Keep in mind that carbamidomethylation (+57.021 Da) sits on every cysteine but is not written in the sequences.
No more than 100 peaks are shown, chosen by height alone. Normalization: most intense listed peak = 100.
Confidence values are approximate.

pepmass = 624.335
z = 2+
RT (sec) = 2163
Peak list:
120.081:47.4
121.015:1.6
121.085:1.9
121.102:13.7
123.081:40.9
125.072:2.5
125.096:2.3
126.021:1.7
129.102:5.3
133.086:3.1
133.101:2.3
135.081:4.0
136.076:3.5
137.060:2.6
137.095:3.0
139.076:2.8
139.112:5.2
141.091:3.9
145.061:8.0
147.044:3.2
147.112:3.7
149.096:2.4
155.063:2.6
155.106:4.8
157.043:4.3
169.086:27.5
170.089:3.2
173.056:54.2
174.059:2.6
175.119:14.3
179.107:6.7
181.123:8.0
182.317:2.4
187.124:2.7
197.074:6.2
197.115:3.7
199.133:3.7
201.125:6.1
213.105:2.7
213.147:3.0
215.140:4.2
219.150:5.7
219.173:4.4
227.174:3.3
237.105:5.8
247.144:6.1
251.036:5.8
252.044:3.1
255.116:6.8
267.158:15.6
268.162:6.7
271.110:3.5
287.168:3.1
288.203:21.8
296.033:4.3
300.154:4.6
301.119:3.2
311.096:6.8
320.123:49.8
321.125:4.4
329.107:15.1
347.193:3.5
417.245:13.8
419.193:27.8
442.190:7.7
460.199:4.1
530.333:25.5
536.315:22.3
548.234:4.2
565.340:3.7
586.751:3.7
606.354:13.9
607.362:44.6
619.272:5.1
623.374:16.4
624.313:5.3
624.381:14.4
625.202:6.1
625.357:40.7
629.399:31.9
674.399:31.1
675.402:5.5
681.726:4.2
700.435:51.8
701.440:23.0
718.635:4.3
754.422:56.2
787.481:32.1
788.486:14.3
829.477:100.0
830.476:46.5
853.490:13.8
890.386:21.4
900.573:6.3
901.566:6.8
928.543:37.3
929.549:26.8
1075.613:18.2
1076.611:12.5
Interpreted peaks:
ion	m/z
imm. F	120.081
imm. F isotope	121.085
a1	145.061
b1	173.056
b1 isotope	174.059
y1	175.119
internal FV-CO	219.150
internal FV	247.144
y2	288.203
internal VEA	300.154
b2	320.123
b2 isotope	321.125
y3	417.245
b3	419.193
y4	530.333
b4	548.234
b5	619.272
y5	629.399
y6	700.435
y6 isotope	701.440
y7	829.477
y7 isotope	830.476
y8	928.543
y8 isotope	929.549
y9	1075.613
y9 isotope	1076.611
Match: [Carbamyl]-EFVEAVLELR (99%)
Modifications: carbamylation on the N-terminus
Formula: C56H90N14O18
Calculated monoisotopic mass: 1246.6558 Da
Share of listed intensity explained: 49%
Bond coverage: 9 of 9
From protein: Core histone macro-H2A.1 (MACROH2A1, O75367)
Residues: 237-246
Protein's organism: Homo sapiens
Order not shown by the fragments: none

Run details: Material from Homo sapiens was analysed. Proteolysis was carried out with trypsin. Fragmentation mode: HCD.